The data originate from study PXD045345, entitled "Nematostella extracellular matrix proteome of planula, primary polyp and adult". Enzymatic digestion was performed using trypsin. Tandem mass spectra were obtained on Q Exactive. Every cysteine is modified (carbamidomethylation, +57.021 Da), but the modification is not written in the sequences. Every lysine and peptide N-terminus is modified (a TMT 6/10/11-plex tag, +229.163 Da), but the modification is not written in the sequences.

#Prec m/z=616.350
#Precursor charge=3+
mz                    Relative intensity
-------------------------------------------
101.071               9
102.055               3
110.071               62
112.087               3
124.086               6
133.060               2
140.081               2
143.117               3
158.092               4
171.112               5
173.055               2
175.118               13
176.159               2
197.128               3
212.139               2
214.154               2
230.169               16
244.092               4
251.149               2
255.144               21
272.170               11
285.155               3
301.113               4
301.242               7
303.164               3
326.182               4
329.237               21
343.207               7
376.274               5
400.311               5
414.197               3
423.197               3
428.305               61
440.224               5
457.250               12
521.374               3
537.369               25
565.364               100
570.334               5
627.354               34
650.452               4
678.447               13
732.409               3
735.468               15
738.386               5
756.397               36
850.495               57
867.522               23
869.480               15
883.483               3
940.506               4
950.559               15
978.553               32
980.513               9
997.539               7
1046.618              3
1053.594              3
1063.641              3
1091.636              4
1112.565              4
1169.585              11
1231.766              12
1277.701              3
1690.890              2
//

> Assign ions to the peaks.
101.071: imm. Q; 102.055: imm. E; 110.071: imm. H; 112.087: imm. R-17; 143.117: int(LG-28); 158.092: y1-17; 171.112: int(LG); 173.055: int(GD); 175.118: y1; 230.169: cleaved tag; 244.092: int(DQ); 251.149: int(HL); 255.144: y2-17; 272.170: y2; 285.155: int(GIN); 301.113: int(GDQ); 301.242: a1; 326.182: y3-17; 329.237: b1; 343.207: y3; 400.311: a2; 414.197: int(LGDQ); 423.197: int(HLGD); 428.305: b2; 440.224: y4-17; 457.250: y4; 537.369: a3; 565.364: b3; 570.334: y5; 627.354: y6; 650.452: a4; 678.447: b4; 735.468: b5; 738.386: y7-18; 756.397: y7; 850.495: b6; 869.480: y8; 950.559: a7; 978.553: b7; 980.513: y9-17; 997.539: y9; 1063.641: a8; 1091.636: b8; 1112.565: y10; 1169.585: y11; 1277.701: b10

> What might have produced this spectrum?
VVHLGDQLEGINAPR, 0.99

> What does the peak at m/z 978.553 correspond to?
The ion b7 gives the peak at m/z 978.553; it corresponds to the first 7 residues (VVHLGDQ), charge 1+.

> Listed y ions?
y1, y2, y3, y4, y5, y6, y7, y8, y9, y10 and y11.

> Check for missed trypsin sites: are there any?
Count: 0.